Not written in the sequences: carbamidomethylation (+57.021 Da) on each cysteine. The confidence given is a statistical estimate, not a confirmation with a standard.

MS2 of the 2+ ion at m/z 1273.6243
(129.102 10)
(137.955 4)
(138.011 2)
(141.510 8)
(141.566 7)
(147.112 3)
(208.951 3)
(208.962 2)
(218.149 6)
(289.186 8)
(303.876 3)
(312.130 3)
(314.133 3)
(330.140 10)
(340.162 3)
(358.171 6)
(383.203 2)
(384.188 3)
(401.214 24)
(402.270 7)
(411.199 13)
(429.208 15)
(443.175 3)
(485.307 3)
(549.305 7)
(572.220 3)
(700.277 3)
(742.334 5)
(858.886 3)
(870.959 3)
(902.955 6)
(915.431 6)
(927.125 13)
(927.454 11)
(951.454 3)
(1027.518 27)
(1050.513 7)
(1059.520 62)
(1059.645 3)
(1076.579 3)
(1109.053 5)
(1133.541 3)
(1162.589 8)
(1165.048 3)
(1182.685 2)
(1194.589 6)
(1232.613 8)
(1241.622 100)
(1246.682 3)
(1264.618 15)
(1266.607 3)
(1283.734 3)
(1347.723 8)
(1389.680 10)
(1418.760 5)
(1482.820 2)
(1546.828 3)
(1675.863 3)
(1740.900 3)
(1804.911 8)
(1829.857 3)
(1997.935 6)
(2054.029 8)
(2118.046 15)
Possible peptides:
1. ASGGGVPTDEEQATGLEREIM[Oxidation]LAAK	99%
Formula: C105H176N30O41S
Calculated mass: 2545.2330 Da
Precursor error: +0.4 ppm
Share of listed intensity explained: 81%
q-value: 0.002
Protein's organism: Homo sapiens
Termini: one end was not made by the enzyme
Order not shown by the fragments: A1-S2, P7-D9, G15-L16, E17-I20
Fragment annotation: 147.112 [y1], 218.149 [y2], 289.186 [y3], 402.270 [y4], 549.305 [y5], 1076.579 [y9], 1246.682 [y11], 1347.723 [y12], 1418.760 [y13], 1546.828 [y14], 1675.863 [y15], 1804.911 [y16], 902.955 [y16++], 2118.046 [y19], 1059.520 [y19++], 1109.053 [y20++], 1194.589 [y23++], 330.140 [b5], 429.208 [b6], 742.334 [b9], 1997.935 [b20], 1165.048 [b23++], 129.102 [y1-H2O], 485.307 [y5-CH4SO], 1182.685 [y11-CH4SO], 1283.734 [y12-CH4SO], 1482.820 [y14-CH4SO], 1740.900 [y16-CH4SO], 870.959 [y16-CH4SO++], 2054.029 [y19-CH4SO], 1027.518 [y19-CH4SO++], 1050.513 [y19-H2O++], 1162.589 [y23-CH4SO++], 312.130 [b5-H2O], 411.199 [b6-H2O], 401.214 [a6], 1241.622 [p-CH4SO++], 1264.618 [p-H2O++], 314.133 [int(PTD)], 358.171 [int(QATG)], 443.175 [int(PTDE)], 572.220 [int(PTDEE)], 700.277 [int(PTDEEQ)]

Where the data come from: Derived from Homo sapiens. The peptides result from digestion with trypsin. Instrument and fragmentation method: Q Exactive, HCD.